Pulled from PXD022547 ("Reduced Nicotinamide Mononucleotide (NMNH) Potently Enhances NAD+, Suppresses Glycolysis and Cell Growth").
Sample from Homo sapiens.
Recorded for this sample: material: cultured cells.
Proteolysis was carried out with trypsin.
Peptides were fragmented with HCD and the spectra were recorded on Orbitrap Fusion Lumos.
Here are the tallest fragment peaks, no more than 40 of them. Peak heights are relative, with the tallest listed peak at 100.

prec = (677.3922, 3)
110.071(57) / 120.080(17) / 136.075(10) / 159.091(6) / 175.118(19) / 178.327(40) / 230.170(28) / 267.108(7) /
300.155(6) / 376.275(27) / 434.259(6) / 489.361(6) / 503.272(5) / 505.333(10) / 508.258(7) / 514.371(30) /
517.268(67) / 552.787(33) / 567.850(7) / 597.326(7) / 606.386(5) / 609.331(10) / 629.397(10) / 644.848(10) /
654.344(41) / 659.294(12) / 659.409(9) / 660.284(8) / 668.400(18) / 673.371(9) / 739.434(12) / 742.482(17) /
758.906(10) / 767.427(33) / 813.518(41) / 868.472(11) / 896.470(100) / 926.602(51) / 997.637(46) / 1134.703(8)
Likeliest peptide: [TMT6plex]-GFYGIEHALALDILIR (99%)
Mods: a TMT 6/10/11-plex tag on the N-terminus | Calculated mass: 2029.1563 Da | Precursor mass error: -0.8 ppm | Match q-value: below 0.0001 | Protein match: General transcription factor IIE subunit 1 (GTF2E1, P29083) | Position in protein: 24-39 | Precursor neutral mass: 2029.155 Da | Residues the ladder does not order: G1-F2
Marked peaks: 110.07 [imm(H)], 120.08 [imm(F)], 136.08 [imm(Y)], 175.12 [y1], 230.17 [tag ion], 267.11 [int(EH)], 300.16 [int(GIE)], 434.26 [b2], 508.26 [b7-H2O++], 514.37 [y4], 517.27 [b7++], 552.79 [b8++], 567.85 [y10++], 597.33 [b3], 609.33 [b9++], 629.40 [y5], 644.85 [b10++], 654.34 [b4], 739.43 [a5], 742.48 [y6], 758.91 [b12++], 767.43 [b5], 813.52 [y7], 868.47 [a6], 896.47 [b6], 926.60 [y8], 997.64 [y9], 1134.70 [y10]